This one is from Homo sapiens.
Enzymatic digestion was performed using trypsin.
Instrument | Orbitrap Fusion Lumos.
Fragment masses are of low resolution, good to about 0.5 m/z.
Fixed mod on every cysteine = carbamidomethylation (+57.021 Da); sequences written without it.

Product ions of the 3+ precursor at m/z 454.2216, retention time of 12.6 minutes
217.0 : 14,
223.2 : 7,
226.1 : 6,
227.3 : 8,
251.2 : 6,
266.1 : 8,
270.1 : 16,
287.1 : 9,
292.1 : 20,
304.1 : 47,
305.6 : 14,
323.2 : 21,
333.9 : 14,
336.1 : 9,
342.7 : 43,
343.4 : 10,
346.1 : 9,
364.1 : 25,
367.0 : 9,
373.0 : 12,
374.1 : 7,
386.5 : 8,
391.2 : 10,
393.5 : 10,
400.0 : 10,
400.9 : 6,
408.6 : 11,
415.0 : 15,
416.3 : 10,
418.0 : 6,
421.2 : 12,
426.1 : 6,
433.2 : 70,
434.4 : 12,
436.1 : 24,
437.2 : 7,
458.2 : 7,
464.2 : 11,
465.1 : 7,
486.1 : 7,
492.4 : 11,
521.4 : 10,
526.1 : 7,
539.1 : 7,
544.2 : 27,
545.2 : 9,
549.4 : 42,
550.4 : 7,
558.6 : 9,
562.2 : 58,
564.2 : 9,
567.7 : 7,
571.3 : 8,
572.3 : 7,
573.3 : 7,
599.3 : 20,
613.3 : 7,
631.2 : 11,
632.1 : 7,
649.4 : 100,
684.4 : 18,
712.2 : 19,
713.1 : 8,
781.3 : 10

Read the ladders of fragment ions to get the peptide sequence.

The precursor is at m/z 454.2216, its charge is 3+, and its neutral mass is 1359.643 Da.

y series, read from the C-terminus, beginning at water plus a proton (19.018):
y2 304.1: +285.1 = a gap that fits E + R, or V + W (order open)
y3 433.2: +129.1 = E
y4 562.2: +129.0 = E
y5 649.4: +87.2 = S
From the final y ion to the full peptide (MH+): 711.3 = a gap, left open

b ladder (N-terminus first), start = proton (1.007):
b2 227.3: +226.3 = a gap that fits E + P, or L/I + L/I (order open)
b3 364.1: +136.8 = H
b4 421.2: +57.1 = G
b5 492.4: +71.2 = A
b6 549.4: +57.0 = G
b7 712.2: +162.8 = Y

Reading, N- to C-terminus: {226.3}HGAGYSEE{285.1} (unresolved stretches are given as masses).

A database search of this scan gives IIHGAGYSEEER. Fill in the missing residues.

226.3: II, 226.168 by calculation
285.1: ER, 285.144 by calculation
Total: 1359.642 Da calculated, 1359.643 Da from the precursor.

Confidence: 0.99
Matched peaks:
  227.3 b2
  287.1 y2-NH3
  304.1 y2
  346.1 b3-H2O
  364.1 b3
  421.2 b4
  433.2 y3
  492.4 b5
  544.2 y4-H2O
  545.2 y4-H2O iso1
  549.4 b6
  550.4 b6 iso1
  562.2 y4
  567.7 y10^2
  649.4 y5
  712.2 b7
  713.1 b7 iso1